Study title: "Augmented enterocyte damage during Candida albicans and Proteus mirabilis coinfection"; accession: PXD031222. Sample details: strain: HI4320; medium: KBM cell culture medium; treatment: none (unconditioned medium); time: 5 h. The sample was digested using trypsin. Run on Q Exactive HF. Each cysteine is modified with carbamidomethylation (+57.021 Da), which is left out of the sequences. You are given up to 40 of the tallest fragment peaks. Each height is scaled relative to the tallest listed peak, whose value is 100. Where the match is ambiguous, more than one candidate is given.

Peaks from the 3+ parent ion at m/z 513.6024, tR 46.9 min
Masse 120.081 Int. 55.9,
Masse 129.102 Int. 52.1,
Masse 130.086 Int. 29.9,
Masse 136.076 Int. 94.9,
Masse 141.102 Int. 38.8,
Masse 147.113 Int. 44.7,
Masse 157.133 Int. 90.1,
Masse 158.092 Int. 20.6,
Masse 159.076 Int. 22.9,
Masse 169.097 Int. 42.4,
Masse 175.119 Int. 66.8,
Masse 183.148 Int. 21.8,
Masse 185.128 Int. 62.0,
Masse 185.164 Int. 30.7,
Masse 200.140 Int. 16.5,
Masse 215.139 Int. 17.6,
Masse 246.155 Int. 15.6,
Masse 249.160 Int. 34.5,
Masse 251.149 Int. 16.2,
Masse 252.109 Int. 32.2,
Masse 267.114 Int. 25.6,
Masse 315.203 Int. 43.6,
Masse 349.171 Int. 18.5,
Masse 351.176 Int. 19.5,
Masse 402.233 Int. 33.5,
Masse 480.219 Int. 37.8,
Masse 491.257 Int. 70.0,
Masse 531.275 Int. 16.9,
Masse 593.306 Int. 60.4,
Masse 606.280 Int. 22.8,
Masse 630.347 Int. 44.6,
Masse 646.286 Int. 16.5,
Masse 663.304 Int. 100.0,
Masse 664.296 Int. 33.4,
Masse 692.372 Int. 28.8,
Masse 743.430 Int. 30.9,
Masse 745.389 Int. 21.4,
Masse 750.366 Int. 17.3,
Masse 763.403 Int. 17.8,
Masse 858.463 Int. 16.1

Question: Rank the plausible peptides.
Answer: HNVELVAIGN[Deamidated]GTASR (very high)

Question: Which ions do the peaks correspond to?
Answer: 663.304 [y7], 491.257 [y5], 175.119 [y1], 593.306 [b5], 480.219 [b4], 252.109 [b2], 692.372 [b6], 606.280 [y6], 745.389 [b7-18], 158.092 [y1-17], 351.176 [b3], 763.403 [b7], 646.286 [y7-17]